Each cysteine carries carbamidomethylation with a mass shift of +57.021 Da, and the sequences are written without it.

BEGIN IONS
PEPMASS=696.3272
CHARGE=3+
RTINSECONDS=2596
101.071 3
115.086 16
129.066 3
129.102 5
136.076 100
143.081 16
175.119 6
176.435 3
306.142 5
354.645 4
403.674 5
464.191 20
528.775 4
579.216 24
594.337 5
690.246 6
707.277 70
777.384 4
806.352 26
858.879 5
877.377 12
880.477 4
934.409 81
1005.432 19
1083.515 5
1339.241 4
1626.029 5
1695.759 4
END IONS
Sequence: [Carbamyl]-AAAYSKLGNYAGAVQDCER
Confidence: 65%
Other contenders: AAAYSK[Carbamyl]LGNYAGAVQDCER (confidence 25%)
Peaks accounted for (first sequence):
y1+: 175.119
y3+: 464.191
y4+: 579.216
y5+: 707.277
y6+: 806.352
y6++: 403.674
y7+: 877.377
y8+: 934.409
y9+: 1005.432
y5-NH3+: 690.246
int. AA-CO: 115.086
int. AG: 129.066
int. AA: 143.081
int. AAY: 306.142
Q immonium: 101.071
Y immonium: 136.076

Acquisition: organism=Homo sapiens. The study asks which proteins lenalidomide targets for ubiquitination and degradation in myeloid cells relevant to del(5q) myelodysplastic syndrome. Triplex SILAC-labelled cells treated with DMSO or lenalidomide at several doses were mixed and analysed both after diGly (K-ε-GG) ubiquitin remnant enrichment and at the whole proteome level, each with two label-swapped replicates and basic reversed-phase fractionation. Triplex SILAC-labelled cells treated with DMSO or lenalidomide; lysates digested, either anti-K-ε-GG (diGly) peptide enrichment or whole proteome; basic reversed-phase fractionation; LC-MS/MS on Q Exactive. Experimental condition: extract: diGly (K-epsilon-GG) ubiquitin remnant enrichment; method: triplex SILAC (light/medium/heavy), basic reversed-phase fractionation, Q Exactive; silac mix: light DMSO, medium lenalidomide 1 uM, heavy lenalidomide 10 uM; fraction: 4. The enzyme used for digestion was trypsin. Fragmentation method: HCD.